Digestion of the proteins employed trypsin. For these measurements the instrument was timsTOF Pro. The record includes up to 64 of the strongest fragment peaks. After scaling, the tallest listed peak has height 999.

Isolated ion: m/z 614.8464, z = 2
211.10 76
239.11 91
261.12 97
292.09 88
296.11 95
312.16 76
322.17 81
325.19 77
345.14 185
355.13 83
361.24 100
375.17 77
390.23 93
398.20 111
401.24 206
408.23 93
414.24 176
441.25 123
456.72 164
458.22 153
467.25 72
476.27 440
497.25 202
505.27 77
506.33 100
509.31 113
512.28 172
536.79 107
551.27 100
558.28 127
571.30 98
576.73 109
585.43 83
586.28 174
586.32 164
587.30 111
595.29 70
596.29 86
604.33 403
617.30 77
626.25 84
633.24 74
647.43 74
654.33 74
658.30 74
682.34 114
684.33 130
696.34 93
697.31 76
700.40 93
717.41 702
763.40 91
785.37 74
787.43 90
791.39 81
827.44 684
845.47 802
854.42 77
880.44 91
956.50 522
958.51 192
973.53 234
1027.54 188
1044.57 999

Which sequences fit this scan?
AIAQQLQDTLK
Certainty: almost certain, 99%
Next best: none close

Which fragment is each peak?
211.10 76 ?
239.11 91 ?
261.12 97 ?
292.09 88 ?
296.11 95 ?
312.16 76 ?
322.17 81 ?
325.19 77 ?
345.14 185 int QDT
355.13 83 ?
361.24 100 y3
375.17 77 ?
390.23 93 ?
398.20 111 ?
401.24 206 ?
408.23 93 ?
414.24 176 ?
441.25 123 ?
456.72 164 ?
458.22 153 int LQDT
467.25 72 ?
476.27 440 y4
497.25 202 ?
505.27 77 ?
506.33 100 ?
509.31 113 ?
512.28 172 b5
536.79 107 ?
551.27 100 ?
558.28 127 ?
571.30 98 ?
576.73 109 ?
585.43 83 ?
586.28 174 ?
586.32 164 y5-H2O
587.30 111 y5-NH3
595.29 70 ?
596.29 86 ?
604.33 403 y5
617.30 77 ?
626.25 84 ?
633.24 74 ?
647.43 74 ?
654.33 74 ?
658.30 74 ?
682.34 114 ?
684.33 130 ?
696.34 93 ?
697.31 76 ?
700.40 93 ?
717.41 702 y6
763.40 91 ?
785.37 74 ?
787.43 90 ?
791.39 81 ?
827.44 684 ?
845.47 802 y7
854.42 77 ?
880.44 91 ?
956.50 522 y8-NH3
958.51 192 ?
973.53 234 y8
1027.54 188 y9-NH3
1044.57 999 y9

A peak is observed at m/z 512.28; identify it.
The annotation at m/z 512.28 is b5, which stands for the first 5 residues (AIAQQ), charge 1+.